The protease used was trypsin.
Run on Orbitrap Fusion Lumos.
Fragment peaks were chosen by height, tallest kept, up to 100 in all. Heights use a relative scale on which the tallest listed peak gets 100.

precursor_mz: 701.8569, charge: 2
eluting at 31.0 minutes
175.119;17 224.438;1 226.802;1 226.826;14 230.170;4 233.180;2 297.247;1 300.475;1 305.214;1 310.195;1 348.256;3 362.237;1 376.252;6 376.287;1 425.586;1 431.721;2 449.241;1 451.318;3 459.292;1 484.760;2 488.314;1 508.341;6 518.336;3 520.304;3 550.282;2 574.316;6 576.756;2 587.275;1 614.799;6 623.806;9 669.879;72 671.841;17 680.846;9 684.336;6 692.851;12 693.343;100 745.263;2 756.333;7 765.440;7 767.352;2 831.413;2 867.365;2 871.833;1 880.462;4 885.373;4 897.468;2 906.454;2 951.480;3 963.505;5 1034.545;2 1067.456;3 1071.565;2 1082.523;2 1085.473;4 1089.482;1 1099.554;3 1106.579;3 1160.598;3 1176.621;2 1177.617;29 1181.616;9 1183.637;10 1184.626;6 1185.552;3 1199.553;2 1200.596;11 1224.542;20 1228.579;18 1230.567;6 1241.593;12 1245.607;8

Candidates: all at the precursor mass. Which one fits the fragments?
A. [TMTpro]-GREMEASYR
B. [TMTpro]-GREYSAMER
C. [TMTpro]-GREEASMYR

It is B, [TMTpro]-GREYSAMER.

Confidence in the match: near certain, 99%
Annotation: 175.12: y1+; 756.33: y6+; 885.37: y7+; 362.24: b1+; 518.34: b2+; 897.47: b5+; 449.24: b5++; 484.76: b6++; 1099.55: b7+; 550.28: b7++; 1228.58: b8+; 614.80: b8++; 867.37: y7-H2O+; 951.48: b6-NH3+; 1082.52: b7-NH3+; 1200.60: a8+; 692.85: precursor-H2O++; 693.34: precursor-NH3++; 305.21: whole tag